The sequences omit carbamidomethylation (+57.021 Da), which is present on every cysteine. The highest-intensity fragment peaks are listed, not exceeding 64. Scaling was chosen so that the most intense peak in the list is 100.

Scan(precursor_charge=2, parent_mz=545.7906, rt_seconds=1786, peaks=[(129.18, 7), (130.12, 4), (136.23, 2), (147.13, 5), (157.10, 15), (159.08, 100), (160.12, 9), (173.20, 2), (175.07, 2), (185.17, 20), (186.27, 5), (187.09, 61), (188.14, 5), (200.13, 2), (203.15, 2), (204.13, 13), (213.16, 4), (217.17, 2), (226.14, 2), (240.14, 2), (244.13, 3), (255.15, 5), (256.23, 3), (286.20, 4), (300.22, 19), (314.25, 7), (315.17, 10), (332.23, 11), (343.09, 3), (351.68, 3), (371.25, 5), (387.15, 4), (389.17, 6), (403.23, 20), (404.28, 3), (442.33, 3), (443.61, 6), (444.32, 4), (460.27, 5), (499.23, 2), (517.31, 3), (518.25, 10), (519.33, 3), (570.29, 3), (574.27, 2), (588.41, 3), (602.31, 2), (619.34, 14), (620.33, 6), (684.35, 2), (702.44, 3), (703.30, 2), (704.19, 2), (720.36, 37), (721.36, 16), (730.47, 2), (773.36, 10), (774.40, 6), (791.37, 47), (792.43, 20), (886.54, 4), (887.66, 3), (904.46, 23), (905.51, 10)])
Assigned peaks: y1 = 147.13, y2 = 204.13, y3 = 332.23, y4 = 403.23, y5 = 518.25, y6 = 619.34, y7 = 720.36, y8 = 791.37, y9 = 904.46, b2 = 187.09, b3 = 300.22, b4 = 371.25, y1-18 = 129.18, y3-18 = 314.25, y3-17 = 315.17, y6-17 = 602.31, y7-18 = 702.44, y8-18 = 773.36, y9-18 = 886.54, a2 = 159.08, y4 13C = 404.28, y5 13C = 519.33, y6 13C = 620.33, y7 13C = 721.36, y8 13C = 792.43, y9-18 13C = 887.66, y9 13C = 905.51
Putative peptide: SVLATTDAQGK
Chance of being right: 99%
Close rivals: none close
PTMs: none | Monoisotopic mass: 1089.5666 Da | Mass error: +0.0 ppm | Bond coverage: 9 of 10 | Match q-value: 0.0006 | Measured neutral mass: 1089.567 Da

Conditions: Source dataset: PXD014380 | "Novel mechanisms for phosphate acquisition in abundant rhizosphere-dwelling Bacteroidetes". Derived from Flavobacterium sp. 316. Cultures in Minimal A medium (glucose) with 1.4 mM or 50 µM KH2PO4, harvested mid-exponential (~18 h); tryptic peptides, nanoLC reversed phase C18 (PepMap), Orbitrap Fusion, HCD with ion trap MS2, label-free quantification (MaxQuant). Recorded for this sample: strain: DSM2064 (UW101); treatment: phosphate deplete; dose: 50 µM KH2PO4; medium: Minimal A medium with glucose. Proteins were subjected to digestion with trypsin. The instrument used was Orbitrap Fusion ETD. Fragment masses are of low resolution, good to about 0.5 m/z.